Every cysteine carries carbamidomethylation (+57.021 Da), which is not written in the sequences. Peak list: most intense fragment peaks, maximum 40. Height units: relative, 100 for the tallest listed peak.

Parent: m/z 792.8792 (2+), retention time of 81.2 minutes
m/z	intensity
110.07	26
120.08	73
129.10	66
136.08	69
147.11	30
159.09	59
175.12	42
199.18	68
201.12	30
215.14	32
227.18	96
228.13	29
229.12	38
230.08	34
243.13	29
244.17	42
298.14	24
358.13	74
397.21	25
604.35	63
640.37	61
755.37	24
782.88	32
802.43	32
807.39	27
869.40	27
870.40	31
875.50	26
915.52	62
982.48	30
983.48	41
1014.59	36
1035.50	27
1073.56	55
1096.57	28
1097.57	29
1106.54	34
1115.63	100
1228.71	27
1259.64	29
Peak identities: 147.11 -> y1+ +K, 807.39 -> y7+, 1035.50 -> y9+ +EV, 1106.54 -> y10+ +A, 229.12 -> b2+ +LD, 129.10 -> y1-H2O+, 298.14 -> b3-H2O+, 201.12 -> a2+, 136.08 -> imm(Y)
Possible sequences:
  LDSYAEVEAMLESK - fairly confident, 90%
Modified residues: none | Elemental formula: C68H109N15O26S | Calculated monoisotopic mass: 1583.7389 Da | Error: +3.1 ppm | Intensity explained: 20% | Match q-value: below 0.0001

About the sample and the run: The sample originates from Nasonia vitripennis. For digestion, trypsin was used. Instrument = Q Exactive HF.